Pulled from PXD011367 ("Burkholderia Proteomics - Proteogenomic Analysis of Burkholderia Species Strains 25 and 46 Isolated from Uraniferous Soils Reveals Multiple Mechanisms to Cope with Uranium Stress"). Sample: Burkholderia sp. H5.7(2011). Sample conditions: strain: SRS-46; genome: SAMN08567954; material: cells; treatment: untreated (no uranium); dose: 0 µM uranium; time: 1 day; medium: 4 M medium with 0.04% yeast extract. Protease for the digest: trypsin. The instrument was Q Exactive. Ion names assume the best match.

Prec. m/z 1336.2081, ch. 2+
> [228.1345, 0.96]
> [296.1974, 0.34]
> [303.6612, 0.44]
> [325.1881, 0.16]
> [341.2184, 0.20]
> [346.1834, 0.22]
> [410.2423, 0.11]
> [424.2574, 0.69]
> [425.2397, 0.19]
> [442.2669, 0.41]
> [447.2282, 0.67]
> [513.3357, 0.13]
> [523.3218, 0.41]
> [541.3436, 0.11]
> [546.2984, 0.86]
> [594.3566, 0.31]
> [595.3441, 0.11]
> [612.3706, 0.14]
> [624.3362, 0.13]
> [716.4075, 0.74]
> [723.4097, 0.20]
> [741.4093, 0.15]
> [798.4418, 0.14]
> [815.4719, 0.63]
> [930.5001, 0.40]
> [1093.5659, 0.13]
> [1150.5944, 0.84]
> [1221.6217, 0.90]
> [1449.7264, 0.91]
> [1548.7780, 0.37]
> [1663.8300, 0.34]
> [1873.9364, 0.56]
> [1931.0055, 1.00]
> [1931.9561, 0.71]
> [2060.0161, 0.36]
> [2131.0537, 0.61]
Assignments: 228.13 b2 | 341.22 b3 | 346.18 y3 | 424.26 b4-H2O | 425.24 b4-NH3 | 442.27 b4 | 447.23 y4 | 513.34 a5 | 523.32 b5-H2O | 541.34 b5 | 546.30 y5 | 594.36 b6-H2O | 595.34 b6-NH3 | 612.37 b6 | 716.41 y7 | 723.41 b7-H2O | 741.41 b7 | 798.44 b8 | 815.47 y8 | 930.50 y9 | 1093.57 y10 | 1150.59 y11 | 1221.62 y12 | 1449.73 y14 | 1548.78 y15 | 1663.83 y16 | 1873.94 y18 | 1931.01 y19 | 2060.02 y20 | 2131.05 y21
ID: VQLTVAEGPLDVLDAGYDVGIVTGNR (confidence 99%)
Mods: none | Elemental formula: C117H191N31O40 | Mass error: +5.7 ppm | Share of listed intensity explained: 88% | Order not fixed by the main ion series: V1-Q2, P9-L10, L13-D14, G20-I21, G24-R26